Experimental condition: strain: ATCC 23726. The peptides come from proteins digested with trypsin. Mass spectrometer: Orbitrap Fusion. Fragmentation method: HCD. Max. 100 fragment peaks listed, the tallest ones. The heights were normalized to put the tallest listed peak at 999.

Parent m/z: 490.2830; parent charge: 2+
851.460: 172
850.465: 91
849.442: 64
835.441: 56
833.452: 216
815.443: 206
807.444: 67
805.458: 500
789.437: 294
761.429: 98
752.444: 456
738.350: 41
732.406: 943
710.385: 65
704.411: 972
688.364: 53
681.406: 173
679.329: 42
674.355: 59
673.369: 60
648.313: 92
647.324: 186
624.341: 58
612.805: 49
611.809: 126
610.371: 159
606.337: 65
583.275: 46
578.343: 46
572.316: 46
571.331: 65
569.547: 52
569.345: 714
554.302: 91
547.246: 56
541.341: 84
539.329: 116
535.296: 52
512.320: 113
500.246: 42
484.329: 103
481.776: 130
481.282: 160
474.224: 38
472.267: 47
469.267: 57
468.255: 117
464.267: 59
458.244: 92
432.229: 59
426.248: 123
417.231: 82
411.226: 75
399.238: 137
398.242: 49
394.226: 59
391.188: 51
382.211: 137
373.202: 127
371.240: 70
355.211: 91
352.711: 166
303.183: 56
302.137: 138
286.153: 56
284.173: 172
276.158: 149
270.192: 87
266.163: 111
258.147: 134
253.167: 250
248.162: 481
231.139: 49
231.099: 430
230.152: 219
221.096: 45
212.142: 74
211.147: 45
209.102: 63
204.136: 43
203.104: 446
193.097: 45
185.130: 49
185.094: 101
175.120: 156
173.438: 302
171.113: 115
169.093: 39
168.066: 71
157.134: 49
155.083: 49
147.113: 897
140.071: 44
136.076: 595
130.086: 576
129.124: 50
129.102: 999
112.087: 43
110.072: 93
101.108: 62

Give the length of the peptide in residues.
Number of residues: 8.

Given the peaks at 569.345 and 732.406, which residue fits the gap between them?
The spacing comes out at 163.061. That corresponds to tyrosine (Y), residue mass 163.063.

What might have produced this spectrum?
LREIGYTK, 0.99

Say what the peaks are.
101.11 [immonium K], 112.09 [immonium R-NH3], 129.10 [y1-H2O], 130.09 [y1-NH3], 136.08 [immonium Y], 147.11 [y1], 230.15 [y2-H2O], 248.16 [y2], 253.17 [b2-NH3], 270.19 [b2], 371.24 [a3], 382.21 [b3-NH3], 399.24 [b3], 411.23 [y3], 417.23 [b7²⁺], 481.28 [p-H2O²⁺], 481.78 [p-NH3²⁺], 484.33 [a4], 512.32 [b4], 569.35 [b5], 704.41 [a6], 710.39 [y6], 732.41 [b6], 805.46 [a7], 815.44 [b7-H2O], 833.45 [b7], 849.44 [y7-NH3]

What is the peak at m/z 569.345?
The peak at m/z 569.345 belongs to b5, i.e. the first 5 residues (LREIG), charge 1+.

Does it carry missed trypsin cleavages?
Number missed: 1, directly after R2.

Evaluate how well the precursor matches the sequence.
The calculated value is m/z 490.2822, and the resulting error is +1.6 ppm.

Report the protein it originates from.
ADP-L-glycero-D-manno-heptose-6-epimerase (hldD, Q8RIA5), residues 301 to 308.